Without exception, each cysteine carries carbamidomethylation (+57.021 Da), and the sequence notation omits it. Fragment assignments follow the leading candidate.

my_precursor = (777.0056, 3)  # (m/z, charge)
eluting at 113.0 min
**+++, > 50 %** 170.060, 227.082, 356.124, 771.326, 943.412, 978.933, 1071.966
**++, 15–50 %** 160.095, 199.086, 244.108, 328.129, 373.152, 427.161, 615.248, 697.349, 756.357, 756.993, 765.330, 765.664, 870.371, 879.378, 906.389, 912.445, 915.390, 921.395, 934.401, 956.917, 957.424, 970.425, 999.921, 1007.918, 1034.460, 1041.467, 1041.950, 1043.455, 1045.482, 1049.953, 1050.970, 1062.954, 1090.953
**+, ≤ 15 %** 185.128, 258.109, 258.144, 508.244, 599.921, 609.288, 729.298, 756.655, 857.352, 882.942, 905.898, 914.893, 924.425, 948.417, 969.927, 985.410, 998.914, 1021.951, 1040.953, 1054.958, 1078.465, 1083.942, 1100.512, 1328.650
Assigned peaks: y(4) at 508.244; y(5) +T at 609.288; y(6) +F at 756.357; y(8) +GV at 912.445; y(10) +ST at 1100.512; y(12) +VE at 1328.650; y(15)^2 +E(ca)YV at 879.378; y(16)^2 +A at 914.893; y(17)^2 +G at 943.412; y(18)^2 +A at 978.933; y(19)^2 +E at 1043.455; y(20)^2 +G at 1071.966; b(2) +WG at 244.108; b(3) +E at 373.152; y(2)-18 at 258.144; y(15)-18^2 at 870.371; y(16)-18^2 at 905.898; y(16)-17^2 at 906.389; y(17)-18^2 at 934.401; y(18)-18^2 at 969.927; y(18)-17^2 at 970.425; y(19)-18^2 at 1034.460; y(20)-18^2 at 1062.954; precursor-17^3 at 771.326; internal-GEA at 258.109; y(16)^2+i at 915.390
Hits:
#1 WGEAGAEYVVESTGVFTTMEK with a calcium ion in place of two protons (+37.947 Da) (unlocalised), probable, 90%

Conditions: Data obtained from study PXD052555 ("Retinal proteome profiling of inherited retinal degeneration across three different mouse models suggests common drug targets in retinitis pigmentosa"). Sampled organism(s): Mus musculus. Experimental condition: material: retina; genotype: wild type; health: healthy; time: postnatal day 38; setting: dark rearing to postnatal day 28, then cyclic light rearing for 9 days; sex: female. Protease for the digest: trypsin. Note that the data were acquired on Q Exactive with HCD fragmentation.